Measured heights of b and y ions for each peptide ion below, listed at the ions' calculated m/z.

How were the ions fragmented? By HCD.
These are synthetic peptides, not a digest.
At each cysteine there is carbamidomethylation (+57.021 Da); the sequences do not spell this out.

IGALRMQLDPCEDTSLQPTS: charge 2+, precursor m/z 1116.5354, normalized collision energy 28
171.11 = 14% "b2"
207.10 = 21% "y2"
242.15 = 6% "b3"
304.15 = 100% "y3"
355.23 = 1% "b4"
432.21 = 11% "y4"
511.34 = 7% "b5"
628.32 = 1% "b11 2+"
642.38 = 4% "b6"
692.84 = 3% "b12 2+"
733.37 = 1% "y7"
750.35 = 5% "b13 2+"
770.43 = 10% "b7"
800.88 = 6% "b14 2+"
844.39 = 6% "b15 2+"
883.52 = 17% "b8"
900.93 = 2% "b16 2+"
964.96 = 4% "b17 2+"
998.55 = 97% "b9"
1095.60 = 2% "b10"
1234.53 = 2% "y11"
1255.63 = 3% "b11"
1384.67 = 5% "b12"
1499.70 = 7% "b13"
1600.75 = 3% "b14"
1687.78 = 2% "b15"
1800.86 = 7% "b16"
1928.92 = 14% "b17"

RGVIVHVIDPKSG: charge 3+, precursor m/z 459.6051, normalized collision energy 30
163.07 = 16% "y2"
291.17 = 6% "y3"
331.71 = 100% "b6 2+"
358.20 = 1% "y7 2+"
381.24 = 36% "b7 2+"
388.22 = 52% "y4"
426.28 = 8% "b4"
426.73 = 2% "y8 2+"
437.78 = 6% "b8 2+"
495.30 = 81% "b9 2+"
503.25 = 3% "y5"
525.35 = 48% "b5"
543.82 = 3% "b10 2+"
607.87 = 1% "b11 2+"
616.33 = 4% "y6"
662.41 = 15% "b6"
715.40 = 4% "y7"
761.48 = 2% "b7"
852.46 = 1% "y8"
874.56 = 2% "b8"
989.59 = 5% "b9"

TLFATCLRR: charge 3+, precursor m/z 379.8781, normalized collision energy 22
175.12 = 1% "y1"
215.14 = 7% "b2"
302.67 = 1% "y4 2+"
353.19 = 2% "y5 2+"
362.21 = 1% "b3"
388.71 = 9% "y6 2+"
433.24 = 1% "b4"
444.30 = 1% "y3"
462.25 = 100% "y7 2+"
518.79 = 6% "y8 2+"
604.33 = 1% "y4"
705.38 = 1% "y5"

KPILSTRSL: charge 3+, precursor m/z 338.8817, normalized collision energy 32
132.10 = 13% "y1"
219.13 = 3% "y2"
226.15 = 21% "b2"
270.18 = 3% "b5 2+"
338.70 = 5% "y6 2+"
339.24 = 100% "b3"
375.24 = 11% "y3"
452.32 = 8% "b4"
476.28 = 22% "y4"
563.31 = 47% "y5"
676.40 = 2% "y6"

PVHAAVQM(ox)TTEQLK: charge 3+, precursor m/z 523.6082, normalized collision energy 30
147.11 = 62% "y1"
197.13 = 21% "b2"
238.63 = 22% "b5 2+"
260.20 = 26% "y2"
288.17 = 17% "b6 2+"
309.68 = 6% "y5 2+"
334.19 = 24% "b3"
352.20 = 72% "b7 2+"
388.26 = 18% "y3"
405.22 = 28% "b4"
425.72 = 36% "b8 2+"
476.26 = 100% "b5"
497.75 = 9% "y8 2+"
517.30 = 27% "y4"
575.33 = 91% "b6"
618.35 = 76% "y5"
703.39 = 30% "b7"
719.39 = 84% "y6"
736.38 = 10% "y13 2+"
866.43 = 46% "y7"

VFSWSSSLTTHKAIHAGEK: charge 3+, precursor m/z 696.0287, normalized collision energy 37
147.11 = 59% "y1"
247.14 = 88% "b2"
276.16 = 11% "y2"
333.18 = 64% "y3"
334.18 = 24% "b3"
404.21 = 79% "y4"
495.78 = 27% "y9 2+"
541.27 = 96% "y5"
596.83 = 16% "y11 2+"
653.37 = 17% "y12 2+"
654.36 = 47% "y6"
696.88 = 19% "y13 2+"
725.39 = 62% "y7"
740.40 = 62% "y14 2+"
783.92 = 100% "y15 2+"
853.49 = 87% "y8"
876.96 = 24% "y16 2+"
920.47 = 63% "y17 2+"
990.55 = 61% "y9"
1091.60 = 47% "y10"
1192.64 = 60% "y11"
1305.73 = 17% "y12"
1392.76 = 17% "y13"
1566.82 = 26% "y15"

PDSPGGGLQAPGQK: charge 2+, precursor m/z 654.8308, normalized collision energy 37
147.11 = 9% "y1"
213.09 = 74% "b2"
275.17 = 5% "y2"
300.12 = 33% "b3"
332.19 = 10% "y3"
429.25 = 100% "y4"
454.19 = 2% "b5"
500.28 = 27% "y5"
505.27 = 20% "y11 2+"
548.79 = 3% "y12 2+"
568.24 = 1% "b7"
628.34 = 8% "y6"
681.32 = 1% "b8"
741.43 = 3% "y7"
798.45 = 5% "y8"
809.38 = 2% "b9"
855.47 = 9% "y9"
880.42 = 2% "b10"
912.49 = 20% "y10"
1009.54 = 19% "y11"
1096.57 = 5% "y12"
1211.60 = 4% "y13"

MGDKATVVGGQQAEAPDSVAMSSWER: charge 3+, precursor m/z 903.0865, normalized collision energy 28
175.12 = 5% "y1"
304.16 = 4% "y2"
432.19 = 4% "b4"
490.24 = 3% "y3"
503.23 = 6% "b5"
522.76 = 5% "b11 2+"
577.27 = 6% "y4"
586.79 = 18% "b12 2+"
604.28 = 5% "b6"
622.31 = 11% "b13 2+"
632.78 = 40% "y11 2+"
664.30 = 24% "y5"
668.30 = 15% "y12 2+"
686.83 = 12% "b14 2+"
703.34 = 23% "b7"
722.35 = 9% "b15 2+"
795.35 = 22% "y6"
802.41 = 28% "b8"
828.39 = 2% "b17 2+"
859.43 = 7% "b9"
866.38 = 44% "y7"
916.46 = 5% "b10"
921.44 = 4% "b19 2+"
953.42 = 3% "y18 2+"
965.45 = 10% "y8"
1002.96 = 3% "y19 2+"
1044.51 = 12% "b11"
1052.48 = 15% "y9"
1052.49 = 15% "y20 2+"
1167.51 = 8% "y10"
1172.57 = 7% "b12"
1243.61 = 5% "b13"
1264.56 = 100% "y11"
1335.60 = 26% "y12"
1372.65 = 5% "b14"
1443.69 = 15% "b15"
1464.64 = 14% "y13"
1535.68 = 10% "y14"

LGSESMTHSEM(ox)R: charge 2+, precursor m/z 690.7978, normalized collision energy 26
497.71 = 57% "y8 2+"
538.23 = 39% "y4"
562.23 = 43% "y9 2+"
605.74 = 92% "y10 2+"
634.26 = 100% "y11 2+"
675.29 = 43% "y5"
776.34 = 75% "y6"
843.37 = 33% "b8"
907.38 = 56% "y7"
994.41 = 52% "y8"

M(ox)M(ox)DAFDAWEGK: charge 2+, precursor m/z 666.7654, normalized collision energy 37
147.11 = 20% "y1"
204.13 = 100% "y2"
295.08 = 26% "b2"
333.18 = 48% "y3"
410.11 = 25% "b3"
481.14 = 13% "b4"
519.26 = 38% "y4"
590.29 = 33% "y5"
593.25 = 1% "y10 2+"
628.21 = 2% "b5"
705.32 = 27% "y6"
743.24 = 3% "b6"
814.27 = 2% "b7"
852.39 = 22% "y7"
923.43 = 18% "y8"
1038.45 = 14% "y9"

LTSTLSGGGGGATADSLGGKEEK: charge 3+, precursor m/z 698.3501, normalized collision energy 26
147.11 = 7% "y1"
215.14 = 42% "b2"
276.16 = 8% "y2"
302.17 = 4% "b3"
403.22 = 13% "b4"
405.20 = 4% "y3"
424.23 = 3% "y8 2+"
516.30 = 8% "b5"
567.79 = 2% "y11 2+"
590.31 = 2% "y5"
603.33 = 3% "b6"
647.34 = 13% "y6"
660.33 = 6% "y14 2+"
688.84 = 9% "y15 2+"
717.35 = 15% "y16 2+"
745.86 = 54% "y17 2+"
760.42 = 3% "y7"
789.37 = 100% "y18 2+"
845.92 = 26% "y19 2+"
847.45 = 13% "y8"
888.44 = 3% "b11"
896.44 = 9% "y20 2+"
939.96 = 25% "y21 2+"
962.48 = 8% "y9"
990.48 = 6% "y22 2+"
1033.52 = 4% "y10"
1134.56 = 5% "y11"

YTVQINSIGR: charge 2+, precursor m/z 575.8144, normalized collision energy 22
175.12 = 5% "y1"
232.14 = 26% "y2"
265.12 = 80% "b2"
345.22 = 8% "y3"
364.19 = 9% "b3"
394.22 = 14% "y7 2+"
432.26 = 21% "y4"
443.76 = 97% "y8 2+"
492.25 = 36% "b4"
494.28 = 16% "y9 2+"
546.30 = 100% "y5"
605.33 = 22% "b5"
659.38 = 89% "y6"
719.37 = 4% "b6"
787.44 = 97% "y7"
806.40 = 2% "b7"
886.51 = 69% "y8"
919.49 = 2% "b8"
976.51 = 1% "b9"
987.56 = 11% "y9"